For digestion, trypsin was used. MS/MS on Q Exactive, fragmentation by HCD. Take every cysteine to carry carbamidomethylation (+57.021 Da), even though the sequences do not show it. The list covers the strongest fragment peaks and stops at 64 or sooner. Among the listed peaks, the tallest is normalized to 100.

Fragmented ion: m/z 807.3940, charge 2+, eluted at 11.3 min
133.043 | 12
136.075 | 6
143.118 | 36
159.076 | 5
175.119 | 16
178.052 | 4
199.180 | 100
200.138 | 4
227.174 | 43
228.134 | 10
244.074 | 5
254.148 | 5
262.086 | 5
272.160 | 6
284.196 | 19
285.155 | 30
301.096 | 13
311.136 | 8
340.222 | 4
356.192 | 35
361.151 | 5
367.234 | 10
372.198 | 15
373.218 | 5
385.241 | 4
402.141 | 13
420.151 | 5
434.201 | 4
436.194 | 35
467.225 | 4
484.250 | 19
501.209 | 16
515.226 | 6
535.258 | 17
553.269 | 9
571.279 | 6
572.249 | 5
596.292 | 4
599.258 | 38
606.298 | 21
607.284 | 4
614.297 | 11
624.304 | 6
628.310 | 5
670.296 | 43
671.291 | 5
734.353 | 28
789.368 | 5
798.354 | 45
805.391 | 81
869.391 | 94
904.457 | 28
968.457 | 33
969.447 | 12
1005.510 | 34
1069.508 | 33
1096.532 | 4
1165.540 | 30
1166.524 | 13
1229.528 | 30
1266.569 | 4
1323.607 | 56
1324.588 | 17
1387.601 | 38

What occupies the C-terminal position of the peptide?
Residue: arginine (R).

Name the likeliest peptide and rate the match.
IIGTCTVAQAYGGM[Oxidation]R (prob. 0.99)

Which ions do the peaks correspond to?
133.043 is immonium C(cam) | 136.075 is immonium Y | 159.076 is internal-GT | 175.119 is y1 | 199.180 is a2 | 227.174 is b2 | 244.074 is internal-TC-H2O | 254.148 is internal-IGT-H2O | 262.086 is internal-TC | 272.160 is internal-IGT | 284.196 is b3 | 361.151 is internal-CTV | 367.234 is b4-H2O | 372.198 is y4-CH4SO | 385.241 is b4 | 420.151 is internal-GTCT | 434.201 is internal-AQAY | 436.194 is y4 | 535.258 is y10++ | 599.258 is y5 | 606.298 is y6-CH4SO | 628.310 is b6-H2O | 670.296 is y6 | 734.353 is y7-CH4SO | 798.354 is y7 | 805.391 is y8-CH4SO | 869.391 is y8 | 904.457 is y9-CH4SO | 968.457 is y9 | 1005.510 is y10-CH4SO | 1069.508 is y10 | 1165.540 is y11-CH4SO | 1229.528 is y11 | 1323.607 is y13-CH4SO | 1387.601 is y13

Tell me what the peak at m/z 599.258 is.
At m/z 599.258 the ion is y5, which denotes the last 5 residues (YGGMR), charge 1+.